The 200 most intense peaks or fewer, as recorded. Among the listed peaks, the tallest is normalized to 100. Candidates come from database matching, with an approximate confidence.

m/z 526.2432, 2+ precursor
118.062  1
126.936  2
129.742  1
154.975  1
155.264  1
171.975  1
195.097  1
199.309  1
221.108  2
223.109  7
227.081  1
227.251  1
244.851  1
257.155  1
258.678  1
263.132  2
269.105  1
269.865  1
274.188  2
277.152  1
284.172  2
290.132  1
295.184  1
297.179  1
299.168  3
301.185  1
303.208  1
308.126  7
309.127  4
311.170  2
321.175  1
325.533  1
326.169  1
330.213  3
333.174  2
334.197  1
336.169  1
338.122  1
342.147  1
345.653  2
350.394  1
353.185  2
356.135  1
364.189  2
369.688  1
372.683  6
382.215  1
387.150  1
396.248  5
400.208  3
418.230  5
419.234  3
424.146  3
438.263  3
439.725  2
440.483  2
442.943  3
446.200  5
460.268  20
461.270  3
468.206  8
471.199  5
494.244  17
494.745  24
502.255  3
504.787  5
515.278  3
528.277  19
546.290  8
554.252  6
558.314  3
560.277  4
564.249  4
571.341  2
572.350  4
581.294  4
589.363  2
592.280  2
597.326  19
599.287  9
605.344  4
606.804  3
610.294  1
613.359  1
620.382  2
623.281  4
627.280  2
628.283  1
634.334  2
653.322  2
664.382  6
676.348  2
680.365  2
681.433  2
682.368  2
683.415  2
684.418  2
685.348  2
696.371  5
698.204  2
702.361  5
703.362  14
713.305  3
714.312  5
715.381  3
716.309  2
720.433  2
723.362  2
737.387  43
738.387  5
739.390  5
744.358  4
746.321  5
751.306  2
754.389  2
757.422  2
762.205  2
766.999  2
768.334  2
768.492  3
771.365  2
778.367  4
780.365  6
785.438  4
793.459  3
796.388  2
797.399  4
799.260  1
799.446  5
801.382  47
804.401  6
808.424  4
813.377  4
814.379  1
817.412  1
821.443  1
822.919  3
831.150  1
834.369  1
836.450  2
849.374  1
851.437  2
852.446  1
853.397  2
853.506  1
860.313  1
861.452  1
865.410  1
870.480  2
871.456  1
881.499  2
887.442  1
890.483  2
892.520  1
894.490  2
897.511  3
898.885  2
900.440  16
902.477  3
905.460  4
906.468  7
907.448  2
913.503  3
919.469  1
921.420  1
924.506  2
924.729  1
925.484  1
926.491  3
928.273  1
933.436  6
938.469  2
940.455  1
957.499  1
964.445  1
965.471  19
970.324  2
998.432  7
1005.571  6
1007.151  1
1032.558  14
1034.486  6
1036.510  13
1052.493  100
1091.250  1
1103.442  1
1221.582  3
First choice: SYGM[+15.9949]HWVR - high, 95%
Modifications: oxidation on M4 | Monoisotopic mass: 1050.4705 Da | Precursor mass error: +1.2 ppm | Share of listed intensity explained: 24% | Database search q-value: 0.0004 | Order not shown by the fragments: V7-R8
Interpreted peaks:
m/z 274.188: y2
m/z 460.268: y3
m/z 597.326: y4
m/z 299.168: y4^2
m/z 744.358: y5
m/z 372.683: y5^2
m/z 801.382: y6
m/z 964.445: y7
m/z 308.126: b3
m/z 680.365: y5-CH4SO
m/z 737.387: y6-CH4SO
m/z 223.109: a2
m/z 494.244: precursor-CH4SO^2
m/z 461.270: y3+i
m/z 738.387: y6-CH4SO+i
m/z 739.390: y6-CH4SO+2i

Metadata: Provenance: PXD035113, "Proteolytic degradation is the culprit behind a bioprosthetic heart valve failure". Taxon: Homo sapiens. Digest: trypsin. Data were collected on maXis.